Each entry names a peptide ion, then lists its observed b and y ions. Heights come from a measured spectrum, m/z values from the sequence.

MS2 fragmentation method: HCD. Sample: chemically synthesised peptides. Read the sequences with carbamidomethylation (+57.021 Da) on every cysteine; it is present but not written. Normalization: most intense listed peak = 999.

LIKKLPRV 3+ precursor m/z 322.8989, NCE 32
```
118.086 [130] (y1)
186.124 [60] (y3^2+)
227.175 [20] (b2)
242.186 [90] (b4^2+)
274.187 [80] (y2)
370.761 [160] (y6^2+)
371.240 [919] (y3)
483.365 [80] (b4)
484.324 [500] (y4)
612.419 [999] (y5)
740.514 [140] (y6)
```

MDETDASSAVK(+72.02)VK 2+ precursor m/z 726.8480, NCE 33
```
147.113 [288] (y1)
246.181 [212] (y2)
247.075 [999] (b2)
376.117 [446] (b3)
446.297 [660] (y3)
477.165 [101] (b4)
545.366 [267] (y4)
592.192 [88] (b5)
616.403 [327] (y5)
703.435 [535] (y6)
790.467 [850] (y7)
861.504 [670] (y8)
976.531 [815] (y9)
1077.579 [664] (y10)
1206.621 [251] (y11)
1321.648 [271] (y12)
```

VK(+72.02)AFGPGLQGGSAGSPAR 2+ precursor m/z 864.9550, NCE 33
```
175.119 [158] (y1)
300.192 [583] (b2)
343.209 [87] (y3)
371.229 [574] (b3)
430.241 [34] (y4)
487.262 [90] (y5)
518.297 [49] (b4)
558.299 [67] (y6)
575.319 [42] (b5)
577.799 [210] (y13^2+)
606.310 [113] (y14^2+)
645.331 [42] (y7)
679.844 [29] (y15^2+)
702.353 [96] (y8)
715.363 [25] (y16^2+)
759.374 [420] (y9)
887.433 [478] (y10)
1000.517 [103] (y11)
1057.538 [91] (y12)
1154.591 [729] (y13)
1211.613 [999] (y14)
1358.681 [514] (y15)
1429.718 [614] (y16)
```

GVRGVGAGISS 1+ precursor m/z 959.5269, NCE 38
```
157.097 [280] (b2)
193.082 [170] (y2)
313.198 [999] (b3)
370.220 [120] (b4)
469.288 [120] (b5)
526.310 [170] (b6)
654.368 [160] (b8)
767.452 [100] (b9)
803.437 [100] (y9)
854.484 [250] (b10)
```

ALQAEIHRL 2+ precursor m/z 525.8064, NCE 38
```
132.102 [30] (y1)
185.128 [220] (b2)
269.677 [40] (y4^2+)
288.203 [190] (y2)
313.187 [170] (b3)
369.716 [30] (y6^2+)
384.224 [30] (b4)
425.262 [430] (y3)
433.746 [10] (y7^2+)
490.288 [30] (y8^2+)
538.346 [420] (y4)
626.351 [50] (b6)
667.389 [490] (y5)
738.426 [999] (y6)
866.484 [629] (y7)
979.568 [30] (y8)
```